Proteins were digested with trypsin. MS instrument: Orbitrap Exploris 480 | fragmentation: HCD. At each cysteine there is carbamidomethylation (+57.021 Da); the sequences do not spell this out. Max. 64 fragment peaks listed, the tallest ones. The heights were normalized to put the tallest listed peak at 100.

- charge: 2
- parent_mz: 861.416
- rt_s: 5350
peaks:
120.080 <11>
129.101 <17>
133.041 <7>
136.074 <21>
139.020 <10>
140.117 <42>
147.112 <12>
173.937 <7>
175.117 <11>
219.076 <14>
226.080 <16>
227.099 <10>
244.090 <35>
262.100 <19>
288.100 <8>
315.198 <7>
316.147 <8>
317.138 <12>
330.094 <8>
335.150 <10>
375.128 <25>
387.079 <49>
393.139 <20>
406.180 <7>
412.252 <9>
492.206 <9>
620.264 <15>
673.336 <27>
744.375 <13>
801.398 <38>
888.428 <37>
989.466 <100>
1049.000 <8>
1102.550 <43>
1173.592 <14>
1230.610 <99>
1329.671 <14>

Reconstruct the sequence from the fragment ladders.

Precursor at m/z 861.416 and 2+, hence neutral mass 1720.817 Da.

y ions, from the C-terminus, starting at water plus a proton (19.018):
y1 175.117: +156.099 = R
y2 335.150: +160.033 = C(+57.02)
y3 406.180: +71.030 = A
y? 673.336: +267.156 = an open gap
y? 744.375: +71.039 = A
y? 801.398: +57.023 = G
y? 888.428: +87.030 = S
y? 989.466: +101.038 = T
y? 1102.550: +113.084 = L/I
y? 1173.592: +71.042 = A
y? 1230.610: +57.018 = G
y? 1329.671: +99.061 = V
Last y ion to whole peptide (MH+): 392.15 = an open gap

Beginning at a proton (1.007), read the b ions from the N-terminus:
b? 262.100: +261.093 = a gap that could be C(+57.02) + T, or F + N, or M(+15.99) + N
b? 393.139: +131.039 = M
b? 492.206: +99.067 = V
b? 620.264: +128.058 = a gap that could be Q, or A + G

These singly charged ions give only part of the sequence: (261.093 Da)MVGALTSGA(267.156 Da)ACR. Each L may be isoleucine.

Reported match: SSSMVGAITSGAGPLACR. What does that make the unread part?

SSS weighs 261.096, for the gap of 261.093.
GPL weighs 267.158, for the gap of 267.156.
Calculated mass 1720.824 Da; observed 1720.817 Da.

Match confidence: confident, 99%
Fragment matches: Imm-C(cam) = 133.041, y1 = 175.117, int SM = 219.076, b3-H2O = 244.090, b3 = 262.100, y2 = 335.150, b4-H2O = 375.128, b4 = 393.139, y3 = 406.180, b5 = 492.206, b7 = 620.264, y6 = 673.336, y7 = 744.375, y8 = 801.398, y9 = 888.428, y10 = 989.466, y11 = 1102.550, y12 = 1173.592, y13 = 1230.610, y14 = 1329.671